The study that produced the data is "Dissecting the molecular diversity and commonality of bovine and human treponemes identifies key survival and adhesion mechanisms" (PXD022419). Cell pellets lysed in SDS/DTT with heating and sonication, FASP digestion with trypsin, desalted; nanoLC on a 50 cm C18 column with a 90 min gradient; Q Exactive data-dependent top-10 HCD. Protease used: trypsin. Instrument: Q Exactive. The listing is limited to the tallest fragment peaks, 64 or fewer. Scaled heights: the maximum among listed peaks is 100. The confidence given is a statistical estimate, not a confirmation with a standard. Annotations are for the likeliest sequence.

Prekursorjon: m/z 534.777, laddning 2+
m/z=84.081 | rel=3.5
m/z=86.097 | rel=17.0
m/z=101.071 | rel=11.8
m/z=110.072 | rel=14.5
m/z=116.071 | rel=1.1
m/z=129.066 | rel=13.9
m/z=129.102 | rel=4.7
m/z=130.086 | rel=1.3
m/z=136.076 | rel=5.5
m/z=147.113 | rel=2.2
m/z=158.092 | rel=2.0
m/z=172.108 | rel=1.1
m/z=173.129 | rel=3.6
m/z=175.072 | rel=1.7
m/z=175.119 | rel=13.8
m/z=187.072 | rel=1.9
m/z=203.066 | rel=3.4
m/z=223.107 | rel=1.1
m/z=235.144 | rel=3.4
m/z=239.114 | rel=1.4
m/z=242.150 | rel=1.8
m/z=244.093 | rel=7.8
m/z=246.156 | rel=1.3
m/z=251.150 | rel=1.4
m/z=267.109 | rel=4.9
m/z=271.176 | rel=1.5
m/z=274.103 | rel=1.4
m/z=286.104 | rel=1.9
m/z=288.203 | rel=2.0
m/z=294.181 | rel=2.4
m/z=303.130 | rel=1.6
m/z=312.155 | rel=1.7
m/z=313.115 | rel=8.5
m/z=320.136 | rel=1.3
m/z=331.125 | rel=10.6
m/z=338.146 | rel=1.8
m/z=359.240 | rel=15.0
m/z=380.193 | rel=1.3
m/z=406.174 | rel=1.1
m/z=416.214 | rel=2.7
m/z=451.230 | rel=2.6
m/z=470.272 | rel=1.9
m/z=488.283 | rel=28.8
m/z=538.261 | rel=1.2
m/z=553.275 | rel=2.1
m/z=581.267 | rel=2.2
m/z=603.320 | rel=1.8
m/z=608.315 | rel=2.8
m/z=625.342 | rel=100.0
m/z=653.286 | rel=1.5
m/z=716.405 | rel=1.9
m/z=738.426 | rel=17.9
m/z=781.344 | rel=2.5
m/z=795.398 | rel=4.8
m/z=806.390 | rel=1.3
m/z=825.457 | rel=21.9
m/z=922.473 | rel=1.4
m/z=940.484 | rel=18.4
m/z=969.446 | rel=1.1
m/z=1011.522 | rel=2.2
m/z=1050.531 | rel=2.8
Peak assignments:
imm L/I	86.097
a2	101.071
imm H	110.072
b2	129.066
y1-NH3	158.092
DS-CO internal	175.072
y1	175.119
AD internal	187.072
DS internal	203.066
HE-CO internal	239.114
b3	244.093
IH internal	251.150
HE internal	267.109
y2-NH3	271.176
ADS internal	274.103
y2	288.203
a4	303.130
b4-H2O	313.115
HEA-H2O internal	320.136
b4	331.125
HEA internal	338.146
y3	359.240
IHE internal	380.193
IHEA internal	451.230
y4-H2O	470.272
y4	488.283
a6	553.275
b6	581.267
y5-NH3	608.315
y5	625.342
y6	738.426
b8	781.344
y7	825.457
y8-H2O	922.473
y8	940.484
y9	1011.522
Hits:
- GADSIHEAIR, 0.99
Explained intensity: 86% | Bond coverage: 9 of 9 | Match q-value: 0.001 | Precursor neutral mass: 1067.539 Da | Termini: one end was not made by the enzyme | Order taken from the database: none